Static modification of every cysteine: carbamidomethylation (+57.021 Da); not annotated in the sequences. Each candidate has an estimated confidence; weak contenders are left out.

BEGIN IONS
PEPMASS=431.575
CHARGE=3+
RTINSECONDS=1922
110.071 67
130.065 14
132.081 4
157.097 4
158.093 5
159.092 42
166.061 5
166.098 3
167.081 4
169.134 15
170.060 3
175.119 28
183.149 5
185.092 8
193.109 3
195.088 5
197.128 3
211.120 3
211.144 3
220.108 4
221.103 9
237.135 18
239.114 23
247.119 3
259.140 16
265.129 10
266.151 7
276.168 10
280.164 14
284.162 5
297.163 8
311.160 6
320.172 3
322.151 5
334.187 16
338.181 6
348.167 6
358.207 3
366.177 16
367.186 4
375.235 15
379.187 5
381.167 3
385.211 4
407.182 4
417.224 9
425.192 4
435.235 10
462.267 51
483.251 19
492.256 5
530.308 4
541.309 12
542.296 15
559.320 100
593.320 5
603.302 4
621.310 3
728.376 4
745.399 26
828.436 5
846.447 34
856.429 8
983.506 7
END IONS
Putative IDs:
1. LPVHTWPSVTR (firm)
Backbone bonds with an ion: 9 of 10
Neutral mass: 1291.703 Da
Order not fixed by the main ion series: L1-P2
Ion assignments:
175.119 y1
276.168 y2
375.235 y3
462.267 y4
559.320 y5
280.164 y5²⁺
745.399 y6
846.447 y7
983.506 y8
492.256 y8²⁺
211.144 b2
158.093 y1-NH3
259.140 y2-NH3
358.207 y3-NH3
541.309 y5-H2O
542.296 y5-NH3
728.376 y6-NH3
828.436 y7-H2O
483.251 y8-H2O²⁺
530.308 b5-H2O
183.149 a2
157.097 internal PS-CO
167.081 internal PS-H2O
169.134 internal PV-CO
185.092 internal PS
197.128 internal PV
211.120 internal HT-CO
221.103 internal HT-H2O
237.135 internal VH
239.114 internal HT
266.151 internal PSV-H2O
284.162 internal PSV
320.172 internal VHT-H2O
334.187 internal PVH
338.181 internal VHT
385.211 internal PSVT
407.182 internal HTW-H2O
425.192 internal HTW
435.235 internal PVHT
621.310 internal PVHTW
110.071 imm(H)
159.092 imm(W)

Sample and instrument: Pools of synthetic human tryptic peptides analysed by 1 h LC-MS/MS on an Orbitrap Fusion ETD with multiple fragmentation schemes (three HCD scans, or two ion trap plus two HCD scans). Experimental condition: run type: standard. Spectra were acquired by HCD fragmentation. Origin: chemical peptide synthesis.